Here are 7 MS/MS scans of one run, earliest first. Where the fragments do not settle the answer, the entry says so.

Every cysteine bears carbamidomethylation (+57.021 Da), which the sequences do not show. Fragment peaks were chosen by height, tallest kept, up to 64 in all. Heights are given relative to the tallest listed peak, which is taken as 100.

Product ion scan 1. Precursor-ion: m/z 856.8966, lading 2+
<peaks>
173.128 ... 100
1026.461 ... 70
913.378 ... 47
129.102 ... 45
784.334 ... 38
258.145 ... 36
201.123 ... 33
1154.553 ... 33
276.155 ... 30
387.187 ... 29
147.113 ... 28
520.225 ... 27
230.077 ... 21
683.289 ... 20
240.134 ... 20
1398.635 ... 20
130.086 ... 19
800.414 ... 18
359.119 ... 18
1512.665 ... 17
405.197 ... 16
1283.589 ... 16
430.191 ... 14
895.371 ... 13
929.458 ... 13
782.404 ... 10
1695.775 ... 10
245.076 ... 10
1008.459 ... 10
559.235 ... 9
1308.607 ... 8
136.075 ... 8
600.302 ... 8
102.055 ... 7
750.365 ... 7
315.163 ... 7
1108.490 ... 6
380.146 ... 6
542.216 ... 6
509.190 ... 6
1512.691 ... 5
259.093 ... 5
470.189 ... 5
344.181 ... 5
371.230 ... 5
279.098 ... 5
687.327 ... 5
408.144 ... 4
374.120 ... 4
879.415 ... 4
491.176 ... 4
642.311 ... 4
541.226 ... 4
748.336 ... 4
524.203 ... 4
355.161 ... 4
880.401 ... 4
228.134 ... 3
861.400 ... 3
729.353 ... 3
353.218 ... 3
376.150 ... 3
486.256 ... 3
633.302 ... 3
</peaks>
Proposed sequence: SLNDEKLETYDEEK - 99%
Molecular formula: C72H113N17O31
Precursor neutral mass: 1711.779 Da
Marked peaks:
<peaks>
173.128 ... 100 a2
1026.461 ... 70 y8
913.378 ... 47 y7
129.102 ... 45 y1-H2O
784.334 ... 38 y6
258.145 ... 36 y2-H2O
201.123 ... 33 b2
1154.553 ... 33 y9
276.155 ... 30 y2
387.187 ... 29 y3-H2O
147.113 ... 28 y1
520.225 ... 27 y4
230.077 ... 21 int(ND)
683.289 ... 20 y5
240.134 ... 20 unknown
1398.635 ... 20 y11
130.086 ... 19 y1-NH3
800.414 ... 18 b7
359.119 ... 18 int(NDE)
1512.665 ... 17 y12
405.197 ... 16 y3
1283.589 ... 16 y10
430.191 ... 14 b4
895.371 ... 13 y7-H2O
929.458 ... 13 b8
782.404 ... 10 b7-H2O
1695.775 ... 10 unknown
245.076 ... 10 int(DE)
1008.459 ... 10 y8-H2O
559.235 ... 9 b5
1308.607 ... 8 b11
136.075 ... 8 imm Y
600.302 ... 8 unknown
102.055 ... 7 imm E
750.365 ... 7 unknown
315.163 ... 7 b3
1108.490 ... 6 unknown
380.146 ... 6 int(TYD)
542.216 ... 6 b5-NH3
509.190 ... 6 int(ETYD)
1512.691 ... 5 unknown
259.093 ... 5 int(EE)
470.189 ... 5 unknown
344.181 ... 5 int(LET)
371.230 ... 5 int(EKL)
279.098 ... 5 int(YD)
687.327 ... 5 b6
408.144 ... 4 unknown
374.120 ... 4 int(DEE)
879.415 ... 4 unknown
491.176 ... 4 unknown
642.311 ... 4 y10^2
541.226 ... 4 b5-H2O
748.336 ... 4 unknown
524.203 ... 4 unknown
355.161 ... 4 unknown
880.401 ... 4 unknown
228.134 ... 3 int(LN)
861.400 ... 3 unknown
729.353 ... 3 unknown
353.218 ... 3 int(EKL-H2O)
376.150 ... 3 unknown
486.256 ... 3 int(DEKL)
633.302 ... 3 y10-H2O^2
</peaks>

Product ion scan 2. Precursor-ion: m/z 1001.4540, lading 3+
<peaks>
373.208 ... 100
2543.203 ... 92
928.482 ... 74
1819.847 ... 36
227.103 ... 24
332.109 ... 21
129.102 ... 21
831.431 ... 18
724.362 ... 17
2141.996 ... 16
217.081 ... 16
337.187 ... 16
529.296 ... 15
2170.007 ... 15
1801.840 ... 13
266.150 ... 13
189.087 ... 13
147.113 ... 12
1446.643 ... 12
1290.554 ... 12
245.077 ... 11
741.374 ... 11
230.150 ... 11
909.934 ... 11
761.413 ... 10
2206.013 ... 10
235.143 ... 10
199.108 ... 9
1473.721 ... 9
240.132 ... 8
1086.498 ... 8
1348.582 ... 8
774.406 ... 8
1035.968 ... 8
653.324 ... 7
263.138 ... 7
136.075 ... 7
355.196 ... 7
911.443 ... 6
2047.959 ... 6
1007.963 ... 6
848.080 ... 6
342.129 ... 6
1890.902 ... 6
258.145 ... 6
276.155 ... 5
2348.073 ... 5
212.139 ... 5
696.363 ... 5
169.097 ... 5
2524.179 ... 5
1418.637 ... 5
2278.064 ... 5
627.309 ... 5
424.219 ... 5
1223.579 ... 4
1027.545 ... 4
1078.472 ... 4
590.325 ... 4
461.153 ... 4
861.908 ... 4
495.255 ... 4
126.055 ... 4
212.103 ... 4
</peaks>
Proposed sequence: SEDEPPAASASAAPPPQRDEEEPDGVPEK - 90%
Molecular formula: C125H192N34O52
Precursor neutral mass: 3001.340 Da
Marked peaks:
<peaks>
373.208 ... 100 y3
2543.203 ... 92 unknown
928.482 ... 74 unknown
1819.847 ... 36 unknown
227.103 ... 24 unknown
332.109 ... 21 b3
129.102 ... 21 y1-H2O
831.431 ... 18 unknown
724.362 ... 17 unknown
2141.996 ... 16 unknown
217.081 ... 16 b2
337.187 ... 16 int(PPAA)
529.296 ... 15 y5
2170.007 ... 15 unknown
1801.840 ... 13 y16-NH3
266.150 ... 13 int(PPA)
189.087 ... 13 a2
147.113 ... 12 y1
1446.643 ... 12 unknown
1290.554 ... 12 unknown
245.077 ... 11 unknown
741.374 ... 11 y7
230.150 ... 11 unknown
909.934 ... 11 y16^2
761.413 ... 10 unknown
2206.013 ... 10 y21
235.143 ... 10 unknown
199.108 ... 9 unknown
1473.721 ... 9 unknown
240.132 ... 8 int(PAA)
1086.498 ... 8 unknown
1348.582 ... 8 unknown
774.406 ... 8 unknown
1035.968 ... 8 unknown
653.324 ... 7 unknown
263.138 ... 7 unknown
136.075 ... 7 unknown
355.196 ... 7 y3-H2O
911.443 ... 6 unknown
2047.959 ... 6 y19
1007.963 ... 6 unknown
848.080 ... 6 unknown
342.129 ... 6 int(DEP)
1890.902 ... 6 unknown
258.145 ... 6 y2-H2O
276.155 ... 5 y2
2348.073 ... 5 y23
212.139 ... 5 unknown
696.363 ... 5 unknown
169.097 ... 5 unknown
2524.179 ... 5 y25-H2O
1418.637 ... 5 unknown
2278.064 ... 5 unknown
627.309 ... 5 unknown
424.219 ... 5 int(PPAAS)
1223.579 ... 4 unknown
1027.545 ... 4 unknown
1078.472 ... 4 unknown
590.325 ... 4 unknown
461.153 ... 4 b4
861.908 ... 4 unknown
495.255 ... 4 int(PPAASA)
126.055 ... 4 unknown
212.103 ... 4 unknown
</peaks>

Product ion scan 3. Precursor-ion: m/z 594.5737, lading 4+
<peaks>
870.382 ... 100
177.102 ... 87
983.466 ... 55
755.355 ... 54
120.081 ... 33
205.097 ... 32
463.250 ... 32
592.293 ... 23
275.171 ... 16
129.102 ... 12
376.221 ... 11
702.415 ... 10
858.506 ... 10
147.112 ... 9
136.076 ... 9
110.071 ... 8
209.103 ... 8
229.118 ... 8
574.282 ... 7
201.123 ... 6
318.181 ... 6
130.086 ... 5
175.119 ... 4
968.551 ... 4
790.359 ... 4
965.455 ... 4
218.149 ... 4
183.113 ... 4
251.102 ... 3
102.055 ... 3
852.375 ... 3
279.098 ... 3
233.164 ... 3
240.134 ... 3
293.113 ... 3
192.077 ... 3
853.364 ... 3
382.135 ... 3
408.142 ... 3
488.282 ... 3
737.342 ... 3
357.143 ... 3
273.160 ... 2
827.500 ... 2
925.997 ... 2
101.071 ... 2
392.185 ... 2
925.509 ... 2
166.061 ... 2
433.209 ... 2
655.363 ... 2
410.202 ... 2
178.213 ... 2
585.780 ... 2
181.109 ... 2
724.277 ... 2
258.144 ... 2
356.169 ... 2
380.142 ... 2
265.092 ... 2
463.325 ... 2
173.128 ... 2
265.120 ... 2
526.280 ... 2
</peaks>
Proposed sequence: AHFGLPSVEKEEVEGRPPIGVK - 60%
Precursor neutral mass: 2374.266 Da
Marked peaks:
<peaks>
870.382 ... 100 unknown
177.102 ... 87 unknown
983.466 ... 55 unknown
755.355 ... 54 unknown
120.081 ... 33 imm F
205.097 ... 32 unknown
463.250 ... 32 unknown
592.293 ... 23 unknown
275.171 ... 16 unknown
129.102 ... 12 y1-H2O
376.221 ... 11 unknown
702.415 ... 10 unknown
858.506 ... 10 unknown
147.112 ... 9 y1
136.076 ... 9 unknown
110.071 ... 8 imm H
209.103 ... 8 b2
229.118 ... 8 unknown
574.282 ... 7 unknown
201.123 ... 6 unknown
318.181 ... 6 unknown
130.086 ... 5 y1-NH3
175.119 ... 4 unknown
968.551 ... 4 unknown
790.359 ... 4 unknown
965.455 ... 4 unknown
218.149 ... 4 unknown
183.113 ... 4 unknown
251.102 ... 3 unknown
102.055 ... 3 imm E
852.375 ... 3 unknown
279.098 ... 3 unknown
233.164 ... 3 unknown
240.134 ... 3 unknown
293.113 ... 3 unknown
192.077 ... 3 unknown
853.364 ... 3 unknown
382.135 ... 3 unknown
408.142 ... 3 unknown
488.282 ... 3 unknown
737.342 ... 3 unknown
357.143 ... 3 unknown
273.160 ... 2 unknown
827.500 ... 2 unknown
925.997 ... 2 unknown
101.071 ... 2 unknown
392.185 ... 2 unknown
925.509 ... 2 y17^2
166.061 ... 2 unknown
433.209 ... 2 unknown
655.363 ... 2 y12^2
410.202 ... 2 unknown
178.213 ... 2 unknown
585.780 ... 2 unknown
181.109 ... 2 a2
724.277 ... 2 unknown
258.144 ... 2 unknown
356.169 ... 2 b3
380.142 ... 2 unknown
265.092 ... 2 unknown
463.325 ... 2 unknown
173.128 ... 2 unknown
265.120 ... 2 unknown
526.280 ... 2 b5
</peaks>

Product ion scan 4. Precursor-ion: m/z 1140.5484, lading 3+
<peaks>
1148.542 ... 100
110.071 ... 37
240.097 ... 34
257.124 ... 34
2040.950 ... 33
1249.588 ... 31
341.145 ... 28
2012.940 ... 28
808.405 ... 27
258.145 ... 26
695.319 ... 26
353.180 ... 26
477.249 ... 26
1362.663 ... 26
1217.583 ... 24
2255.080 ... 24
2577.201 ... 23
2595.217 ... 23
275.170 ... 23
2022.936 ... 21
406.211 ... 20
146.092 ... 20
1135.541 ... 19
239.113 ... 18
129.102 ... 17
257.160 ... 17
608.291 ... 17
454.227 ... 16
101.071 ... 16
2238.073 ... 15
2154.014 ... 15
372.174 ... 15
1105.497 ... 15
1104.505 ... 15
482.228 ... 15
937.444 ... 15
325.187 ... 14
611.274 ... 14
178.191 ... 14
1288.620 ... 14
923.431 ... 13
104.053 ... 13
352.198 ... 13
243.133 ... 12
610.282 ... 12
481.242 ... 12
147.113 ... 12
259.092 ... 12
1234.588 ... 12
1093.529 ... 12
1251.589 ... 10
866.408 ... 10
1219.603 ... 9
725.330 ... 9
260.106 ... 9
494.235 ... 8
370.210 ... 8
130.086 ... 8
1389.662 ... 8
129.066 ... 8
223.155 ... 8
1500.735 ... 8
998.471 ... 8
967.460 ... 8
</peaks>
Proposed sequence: QQIEELENHLATQANNSHITPQDLSMAMQK - 90%
Molecular formula: C142H231N43O51S2
Precursor neutral mass: 3418.623 Da
Marked peaks:
<peaks>
1148.542 ... 100 y10
110.071 ... 37 imm H
240.097 ... 34 b2-NH3
257.124 ... 34 b2
2040.950 ... 33 b18-NH3
1249.588 ... 31 y11
341.145 ... 28 int(PQD)
2012.940 ... 28 unknown
808.405 ... 27 y7
258.145 ... 26 y2-NH3
695.319 ... 26 y6
353.180 ... 26 b3-NH3
477.249 ... 26 y4
1362.663 ... 26 y12
1217.583 ... 24 b10-NH3
2255.080 ... 24 b20-NH3
2577.201 ... 23 unknown
2595.217 ... 23 b23-NH3
275.170 ... 23 y2
2022.936 ... 21 unknown
406.211 ... 20 y3
146.092 ... 20 unknown
1135.541 ... 19 unknown
239.113 ... 18 b2-H2O
129.102 ... 17 y1-H2O
257.160 ... 17 y2-H2O
608.291 ... 17 y5
454.227 ... 16 int(PQDL)
101.071 ... 16 a1
2238.073 ... 15 unknown
2154.014 ... 15 b19-NH3
372.174 ... 15 int(IEE)
1105.497 ... 15 unknown
1104.505 ... 15 unknown
482.228 ... 15 b4-NH3
937.444 ... 15 unknown
325.187 ... 14 unknown
611.274 ... 14 unknown
178.191 ... 14 unknown
1288.620 ... 14 b11-NH3
923.431 ... 13 y8
104.053 ... 13 imm M
352.198 ... 13 b3-H2O
243.133 ... 12 int(IE)
610.282 ... 12 b5-H2O
481.242 ... 12 b4-H2O
147.113 ... 12 y1
259.092 ... 12 int(EE)
1234.588 ... 12 unknown
1093.529 ... 12 unknown
1251.589 ... 10 unknown
866.408 ... 10 unknown
1219.603 ... 9 unknown
725.330 ... 9 unknown
260.106 ... 9 int(MQ)
494.235 ... 8 int(LENH)
370.210 ... 8 b3
130.086 ... 8 y1-NH3
1389.662 ... 8 b12-NH3
129.066 ... 8 unknown
223.155 ... 8 unknown
1500.735 ... 8 unknown
998.471 ... 8 y18-H2O^2
967.460 ... 8 unknown
</peaks>

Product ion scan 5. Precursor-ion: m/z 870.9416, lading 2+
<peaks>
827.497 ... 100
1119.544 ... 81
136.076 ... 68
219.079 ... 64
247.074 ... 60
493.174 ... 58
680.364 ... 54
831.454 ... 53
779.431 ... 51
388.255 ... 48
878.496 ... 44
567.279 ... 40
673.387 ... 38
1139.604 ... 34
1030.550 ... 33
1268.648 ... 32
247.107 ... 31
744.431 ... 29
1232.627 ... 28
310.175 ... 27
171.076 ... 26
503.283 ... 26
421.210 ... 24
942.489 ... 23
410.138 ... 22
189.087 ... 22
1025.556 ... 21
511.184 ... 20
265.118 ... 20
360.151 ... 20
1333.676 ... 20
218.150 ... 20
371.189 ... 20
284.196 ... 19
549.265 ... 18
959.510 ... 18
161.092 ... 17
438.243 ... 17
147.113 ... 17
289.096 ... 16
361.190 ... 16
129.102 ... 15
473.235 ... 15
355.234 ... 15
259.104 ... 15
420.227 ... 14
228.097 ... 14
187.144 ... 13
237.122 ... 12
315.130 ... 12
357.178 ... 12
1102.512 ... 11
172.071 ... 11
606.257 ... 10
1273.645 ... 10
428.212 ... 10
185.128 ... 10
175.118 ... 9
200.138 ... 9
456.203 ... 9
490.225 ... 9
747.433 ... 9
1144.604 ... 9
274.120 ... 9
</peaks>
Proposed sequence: TSGNLENFVVLEQYK - 99%
Molecular formula: C78H121N19O26
Precursor neutral mass: 1739.869 Da
Marked peaks:
<peaks>
827.497 ... 100 unknown
1119.544 ... 81 unknown
136.076 ... 68 imm Y
219.079 ... 64 unknown
247.074 ... 60 unknown
493.174 ... 58 unknown
680.364 ... 54 y5
831.454 ... 53 unknown
779.431 ... 51 y6
388.255 ... 48 unknown
878.496 ... 44 y7
567.279 ... 40 y4
673.387 ... 38 unknown
1139.604 ... 34 y9
1030.550 ... 33 unknown
1268.648 ... 32 y10
247.107 ... 31 unknown
744.431 ... 29 unknown
1232.627 ... 28 unknown
310.175 ... 27 y2
171.076 ... 26 b2-H2O
503.283 ... 26 unknown
421.210 ... 24 y3-NH3
942.489 ... 23 unknown
410.138 ... 22 unknown
189.087 ... 22 b2
1025.556 ... 21 y8
511.184 ... 20 unknown
265.118 ... 20 unknown
360.151 ... 20 b4
1333.676 ... 20 unknown
218.150 ... 20 unknown
371.189 ... 20 int(LEQ)
284.196 ... 19 unknown
549.265 ... 18 y4-H2O
959.510 ... 18 unknown
161.092 ... 17 a2
438.243 ... 17 unknown
147.113 ... 17 y1
289.096 ... 16 unknown
361.190 ... 16 int(NFV)
129.102 ... 15 y1-H2O
473.235 ... 15 b5
355.234 ... 15 unknown
259.104 ... 15 int(SGN)
420.227 ... 14 unknown
228.097 ... 14 b3-H2O
187.144 ... 13 unknown
237.122 ... 12 unknown
315.130 ... 12 unknown
357.178 ... 12 int(NLE)
1102.512 ... 11 unknown
172.071 ... 11 unknown
606.257 ... 10 unknown
1273.645 ... 10 unknown
428.212 ... 10 unknown
185.128 ... 10 unknown
175.118 ... 9 unknown
200.138 ... 9 unknown
456.203 ... 9 b5-NH3
490.225 ... 9 unknown
747.433 ... 9 unknown
1144.604 ... 9 unknown
274.120 ... 9 unknown
</peaks>

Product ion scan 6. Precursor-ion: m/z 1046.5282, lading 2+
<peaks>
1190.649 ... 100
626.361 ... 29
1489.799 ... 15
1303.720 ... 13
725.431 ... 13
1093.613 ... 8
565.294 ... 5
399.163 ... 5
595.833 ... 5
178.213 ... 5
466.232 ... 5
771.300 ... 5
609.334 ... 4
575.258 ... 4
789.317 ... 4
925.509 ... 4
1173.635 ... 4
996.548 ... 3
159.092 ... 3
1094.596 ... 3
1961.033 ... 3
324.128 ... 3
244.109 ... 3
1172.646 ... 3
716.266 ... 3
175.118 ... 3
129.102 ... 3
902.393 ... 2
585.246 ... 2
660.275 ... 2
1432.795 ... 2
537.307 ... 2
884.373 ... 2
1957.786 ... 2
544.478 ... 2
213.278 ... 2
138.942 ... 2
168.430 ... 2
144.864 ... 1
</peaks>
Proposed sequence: SGGGTGWGELPPAAEVPGPLSR - 90%
Molecular formula: C92H142N26O30
Precursor neutral mass: 2091.042 Da
Marked peaks:
<peaks>
1190.649 ... 100 y12
626.361 ... 29 y6
1489.799 ... 15 y15
1303.720 ... 13 y13
725.431 ... 13 y7
1093.613 ... 8 y11
565.294 ... 5 int(PPAAEV)
399.163 ... 5 b6-H2O
595.833 ... 5 y12^2
178.213 ... 5 unknown
466.232 ... 5 int(PPAAE)
771.300 ... 5 b9-H2O
609.334 ... 4 y6-NH3
575.258 ... 4 unknown
789.317 ... 4 b9
925.509 ... 4 y9
1173.635 ... 4 y12-NH3
996.548 ... 3 y10
159.092 ... 3 imm W
1094.596 ... 3 unknown
1961.033 ... 3 unknown
324.128 ... 3 unknown
244.109 ... 3 int(GW)
1172.646 ... 3 y12-H2O
716.266 ... 3 unknown
175.118 ... 3 y1
129.102 ... 3 unknown
902.393 ... 2 b10
585.246 ... 2 b7-H2O
660.275 ... 2 b8
1432.795 ... 2 y14
537.307 ... 2 unknown
884.373 ... 2 unknown
1957.786 ... 2 unknown
544.478 ... 2 unknown
213.278 ... 2 unknown
138.942 ... 2 unknown
168.430 ... 2 unknown
144.864 ... 1 unknown
</peaks>

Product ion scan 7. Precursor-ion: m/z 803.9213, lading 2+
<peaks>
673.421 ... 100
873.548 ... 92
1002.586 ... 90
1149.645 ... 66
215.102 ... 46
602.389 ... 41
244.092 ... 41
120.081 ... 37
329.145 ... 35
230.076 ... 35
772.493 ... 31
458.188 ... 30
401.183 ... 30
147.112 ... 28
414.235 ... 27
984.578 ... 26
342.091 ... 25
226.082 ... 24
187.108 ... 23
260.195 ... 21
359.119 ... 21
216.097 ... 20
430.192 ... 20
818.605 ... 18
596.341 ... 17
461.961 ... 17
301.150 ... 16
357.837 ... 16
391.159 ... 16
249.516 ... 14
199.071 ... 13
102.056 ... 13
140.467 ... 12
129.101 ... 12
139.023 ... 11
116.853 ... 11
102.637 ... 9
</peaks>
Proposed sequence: VDNEFETVATQLLK - 99%
Molecular formula: C71H115N17O25
Precursor neutral mass: 1605.828 Da
Marked peaks:
<peaks>
673.421 ... 100 y6
873.548 ... 92 y8
1002.586 ... 90 y9
1149.645 ... 66 y10
215.102 ... 46 b2
602.389 ... 41 y5
244.092 ... 41 int(NE)
120.081 ... 37 imm F
329.145 ... 35 b3
230.076 ... 35 int(DN)
772.493 ... 31 y7
458.188 ... 30 b4
401.183 ... 30 unknown
147.112 ... 28 y1
414.235 ... 27 int(ATQL)
984.578 ... 26 y9-H2O
342.091 ... 25 unknown
226.082 ... 24 int(NE-H2O)
187.108 ... 23 a2
260.195 ... 21 y2
359.119 ... 21 int(DNE)
216.097 ... 20 int(NE-CO)
430.192 ... 20 a4
818.605 ... 18 unknown
596.341 ... 17 unknown
461.961 ... 17 unknown
301.150 ... 16 a3
357.837 ... 16 unknown
391.159 ... 16 int(NEF)
249.516 ... 14 unknown
199.071 ... 13 unknown
102.056 ... 13 imm E
140.467 ... 12 unknown
129.101 ... 12 y1-H2O
139.023 ... 11 unknown
116.853 ... 11 unknown
102.637 ... 9 unknown
</peaks>

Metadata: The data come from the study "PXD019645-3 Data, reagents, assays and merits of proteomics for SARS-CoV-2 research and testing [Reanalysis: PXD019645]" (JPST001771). The enzyme used for digestion was trypsin. The instrument used was Orbitrap Fusion Lumos.